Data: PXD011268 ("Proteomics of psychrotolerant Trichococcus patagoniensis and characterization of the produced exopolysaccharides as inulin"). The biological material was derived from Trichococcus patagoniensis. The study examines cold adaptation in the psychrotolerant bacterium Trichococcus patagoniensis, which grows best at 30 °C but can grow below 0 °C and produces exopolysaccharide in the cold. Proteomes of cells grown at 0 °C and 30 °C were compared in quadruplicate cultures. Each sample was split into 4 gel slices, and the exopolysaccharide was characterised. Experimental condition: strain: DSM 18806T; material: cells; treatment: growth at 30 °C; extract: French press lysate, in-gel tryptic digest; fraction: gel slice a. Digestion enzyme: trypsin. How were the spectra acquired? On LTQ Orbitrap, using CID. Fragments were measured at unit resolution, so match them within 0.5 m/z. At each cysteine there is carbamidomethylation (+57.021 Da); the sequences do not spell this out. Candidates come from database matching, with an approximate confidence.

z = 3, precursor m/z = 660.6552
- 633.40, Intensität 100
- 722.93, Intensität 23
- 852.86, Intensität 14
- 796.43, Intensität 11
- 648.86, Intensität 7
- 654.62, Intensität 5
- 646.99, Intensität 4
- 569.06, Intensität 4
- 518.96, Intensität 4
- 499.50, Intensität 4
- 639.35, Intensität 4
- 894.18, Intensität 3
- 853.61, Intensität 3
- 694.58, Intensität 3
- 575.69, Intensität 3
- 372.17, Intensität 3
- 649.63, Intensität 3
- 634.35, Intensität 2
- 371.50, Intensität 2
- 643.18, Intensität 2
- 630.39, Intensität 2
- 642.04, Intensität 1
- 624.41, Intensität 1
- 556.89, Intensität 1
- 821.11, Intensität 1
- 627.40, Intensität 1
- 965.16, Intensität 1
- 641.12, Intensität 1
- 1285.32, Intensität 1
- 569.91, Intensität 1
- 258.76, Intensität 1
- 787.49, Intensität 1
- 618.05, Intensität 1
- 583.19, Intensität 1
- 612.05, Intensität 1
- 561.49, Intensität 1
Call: QM(+15.99)LM(+15.99)GAGFDRYYQIVR [confident]
Formula: C87H134N24O25S2 | Calculated monoisotopic mass: 1978.9393 Da | Share of listed intensity explained: 30% | Bond coverage: 5 of 15 | Protein match: Aspartate--tRNA ligase (aspS, A0A2T5IKC0) | Protein positions: 204-219 | Protein's organism: Trichococcus patagoniensis | Order not fixed by the main ion series: Q1-M2, A6-D9, R10-R16
What each peak is:
mz,ion
372.17,b3-NH3
499.50,y7^2
569.06,y14^3
654.62,precursor-H2O^3
694.58,y11^2
722.93,y12^2
796.43,y13^2
852.86,y14^2